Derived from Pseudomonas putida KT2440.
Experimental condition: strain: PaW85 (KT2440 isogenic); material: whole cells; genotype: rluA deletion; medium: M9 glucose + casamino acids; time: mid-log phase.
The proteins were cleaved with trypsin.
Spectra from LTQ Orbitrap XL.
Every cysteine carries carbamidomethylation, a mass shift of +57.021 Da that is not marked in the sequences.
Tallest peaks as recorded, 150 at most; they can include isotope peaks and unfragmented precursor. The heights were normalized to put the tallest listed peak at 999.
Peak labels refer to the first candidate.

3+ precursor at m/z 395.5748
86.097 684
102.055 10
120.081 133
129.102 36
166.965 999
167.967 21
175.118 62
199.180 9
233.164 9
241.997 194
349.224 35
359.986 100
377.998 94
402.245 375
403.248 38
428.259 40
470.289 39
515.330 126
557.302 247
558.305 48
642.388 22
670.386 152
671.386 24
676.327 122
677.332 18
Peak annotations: 175.118: y1, 402.245: y4, 515.330: y5, 428.259: b4, 557.302: b5, 670.386: b6, 642.388: a6, 86.097: immonium L/I, 102.055: immonium E, 403.248: y4 isotope, 558.305: b5 isotope, 671.386: b6 isotope
Possible sequences: {"RTGLELLGGIR": 0.99}
Molecular formula: C51H93N17O15; Precursor mass error: -1.0 ppm; Share of listed intensity explained: 50%; Backbone bonds with an ion: 5 of 10; Protein: Uncharacterized protein (PP_1120, Q88NT4)